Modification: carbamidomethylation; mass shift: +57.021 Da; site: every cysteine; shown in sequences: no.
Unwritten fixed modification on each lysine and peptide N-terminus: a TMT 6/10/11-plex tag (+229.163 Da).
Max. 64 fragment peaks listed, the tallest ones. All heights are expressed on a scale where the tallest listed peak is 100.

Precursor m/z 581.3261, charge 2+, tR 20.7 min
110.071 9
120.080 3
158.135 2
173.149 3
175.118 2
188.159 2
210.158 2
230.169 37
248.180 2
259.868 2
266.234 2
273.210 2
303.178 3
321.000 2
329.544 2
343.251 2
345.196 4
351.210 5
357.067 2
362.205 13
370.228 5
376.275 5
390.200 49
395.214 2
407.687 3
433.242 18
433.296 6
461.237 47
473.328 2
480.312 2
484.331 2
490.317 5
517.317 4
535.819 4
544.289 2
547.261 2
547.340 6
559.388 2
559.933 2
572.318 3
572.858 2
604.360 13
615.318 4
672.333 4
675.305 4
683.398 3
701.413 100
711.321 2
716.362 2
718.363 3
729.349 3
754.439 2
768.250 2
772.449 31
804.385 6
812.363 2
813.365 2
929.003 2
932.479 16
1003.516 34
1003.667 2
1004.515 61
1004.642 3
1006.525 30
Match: CAPGGGGK (almost certain, 99%)
Formula: C43[13C]8H86N12[15N]2O14S
Intensity explained: 57%
Backbone bonds with an ion: 7 of 7
From protein: LIM and SH3 domain protein 1 (LASP1, A0ABI8AEI0)
Position in protein: 198-205
Protein's organism: Felis catus
Observed mass: 1160.638 Da
Order not fixed by the main ion series: none
Ions assigned:
110.071 9 ?
120.080 3 ?
158.135 2 ?
173.149 3 ?
175.118 2 ?
188.159 2 ?
210.158 2 ?
230.169 37 whole tag
248.180 2 ?
259.868 2 ?
266.234 2 ?
273.210 2 ?
303.178 3 ?
321.000 2 ?
329.544 2 ?
343.251 2 ?
345.196 4 ?
351.210 5 y(6)++
357.067 2 ?
362.205 13 a(1)
370.228 5 ?
376.275 5 y(1)
390.200 49 b(1)
395.214 2 ?
407.687 3 ?
433.242 18 a(2)
433.296 6 y(2)
461.237 47 b(2)
473.328 2 ?
480.312 2 ?
484.331 2 ?
490.317 5 y(3)
517.317 4 ?
535.819 4 ?
544.289 2 ?
547.261 2 ?
547.340 6 y(4)
559.388 2 ?
559.933 2 ?
572.318 3 precursor-H2O++
572.858 2 ?
604.360 13 y(5)
615.318 4 ?
672.333 4 b(5)
675.305 4 ?
683.398 3 ?
701.413 100 y(6)
711.321 2 ?
716.362 2 ?
718.363 3 ?
729.349 3 b(6)
754.439 2 ?
768.250 2 ?
772.449 31 y(7)
804.385 6 ?
812.363 2 ?
813.365 2 ?
929.003 2 ?
932.479 16 ?
1003.516 34 ?
1003.667 2 ?
1004.515 61 ?
1004.642 3 ?
1006.525 30 ?

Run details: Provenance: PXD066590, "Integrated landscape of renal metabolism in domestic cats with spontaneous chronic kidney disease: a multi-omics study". Sample source (organism): Felis catus. Conditions of this sample: material: kidney cortex. Protein digestion was performed with trypsin. Data were collected on Orbitrap Fusion Lumos.